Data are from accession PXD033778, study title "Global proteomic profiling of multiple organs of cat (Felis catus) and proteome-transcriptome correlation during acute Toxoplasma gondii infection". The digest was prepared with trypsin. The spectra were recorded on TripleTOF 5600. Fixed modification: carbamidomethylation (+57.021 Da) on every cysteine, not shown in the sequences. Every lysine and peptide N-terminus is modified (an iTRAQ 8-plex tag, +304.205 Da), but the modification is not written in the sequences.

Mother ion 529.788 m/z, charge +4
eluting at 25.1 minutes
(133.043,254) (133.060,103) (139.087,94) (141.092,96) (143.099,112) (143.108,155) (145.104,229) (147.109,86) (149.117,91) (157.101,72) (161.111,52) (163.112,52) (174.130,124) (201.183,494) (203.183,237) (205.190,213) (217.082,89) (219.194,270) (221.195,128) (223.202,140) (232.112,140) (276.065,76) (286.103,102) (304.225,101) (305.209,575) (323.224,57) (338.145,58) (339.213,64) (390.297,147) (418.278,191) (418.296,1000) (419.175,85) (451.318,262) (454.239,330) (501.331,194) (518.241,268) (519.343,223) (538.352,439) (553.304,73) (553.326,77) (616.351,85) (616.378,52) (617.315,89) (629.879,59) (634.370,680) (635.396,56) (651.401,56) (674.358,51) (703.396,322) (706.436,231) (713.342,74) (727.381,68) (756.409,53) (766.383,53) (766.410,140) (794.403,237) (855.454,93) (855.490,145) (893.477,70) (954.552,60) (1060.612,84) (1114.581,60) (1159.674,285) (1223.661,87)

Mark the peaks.
- 451.318: y1
- 538.352: y2
- 706.436: y4
- 1223.661: y8
- 418.296: b1
- 519.343: b2
- 634.370: b3
- 794.403: b4
- 893.477: b5
- 1159.674: y8-CH4SO
- 501.331: b2-H2O
- 616.351: b3-H2O
- 390.297: a1
- 766.410: a4
- 518.241: int VM[Oxidation]RD
- 133.043: Imm-C(cam)

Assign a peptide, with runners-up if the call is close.
* LTDCVVM[Oxidation]RDPASK: 0.99

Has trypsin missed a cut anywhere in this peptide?
Uncut after R8; total 1.

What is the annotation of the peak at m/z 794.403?
At m/z 794.403 the ion is b4, which denotes the first 4 residues (LTDC), charge 1+.